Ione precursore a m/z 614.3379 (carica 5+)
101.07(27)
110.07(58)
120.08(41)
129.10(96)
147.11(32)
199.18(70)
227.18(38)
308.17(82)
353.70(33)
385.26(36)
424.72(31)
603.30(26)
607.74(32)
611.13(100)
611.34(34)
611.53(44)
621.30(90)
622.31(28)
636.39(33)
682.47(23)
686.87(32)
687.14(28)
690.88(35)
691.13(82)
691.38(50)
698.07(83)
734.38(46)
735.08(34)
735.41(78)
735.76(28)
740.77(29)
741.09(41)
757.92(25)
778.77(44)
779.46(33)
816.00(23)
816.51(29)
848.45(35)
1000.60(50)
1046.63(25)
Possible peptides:
#1 LGHPDTLNQGEFKELVRKDLQNFLKK (toss-up)
Fragment annotation:
- 129.10: y1-H2O
- 621.30: b6
- 698.07: y17 3+
- 308.17: b3
- 110.07: immonium H
- 734.38: b7
- 778.77: y19 3+
- 120.08: immonium F
- 636.39: y10-H2O 2+
- 147.11: y1
- 424.72: b8 2+
- 101.07: immonium Q

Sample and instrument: The sample under study is from Homo sapiens. Proteins were cut into peptides with trypsin. Fragmentation used: HCD.